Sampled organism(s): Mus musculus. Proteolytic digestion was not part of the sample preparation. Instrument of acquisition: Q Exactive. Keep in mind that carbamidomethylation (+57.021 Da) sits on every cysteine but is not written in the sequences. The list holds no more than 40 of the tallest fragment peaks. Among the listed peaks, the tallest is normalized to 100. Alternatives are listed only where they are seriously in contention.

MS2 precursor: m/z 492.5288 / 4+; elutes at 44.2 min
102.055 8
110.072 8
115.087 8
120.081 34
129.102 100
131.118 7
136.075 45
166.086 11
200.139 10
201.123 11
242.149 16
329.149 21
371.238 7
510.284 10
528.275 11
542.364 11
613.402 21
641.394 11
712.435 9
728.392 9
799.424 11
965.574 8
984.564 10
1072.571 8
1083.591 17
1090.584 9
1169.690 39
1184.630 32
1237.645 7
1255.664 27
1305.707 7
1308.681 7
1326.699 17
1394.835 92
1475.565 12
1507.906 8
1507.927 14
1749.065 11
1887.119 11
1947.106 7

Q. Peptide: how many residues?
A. The peptide has 18 residues.

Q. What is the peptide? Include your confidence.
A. LQKSLAAATGKQELAKYF [99%]

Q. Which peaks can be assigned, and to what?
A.
- 102.055: E immonium
- 120.081: F immonium
- 136.075: Y immonium
- 166.086: y1
- 242.149: b2
- 329.149: y2
- 528.275: y4
- 613.402: a6
- 641.394: b6
- 712.435: b7
- 799.424: y15^2+
- 1083.591: y9
- 1184.630: y10
- 1237.645: y11-18
- 1255.664: y11
- 1308.681: y12-18
- 1326.699: y12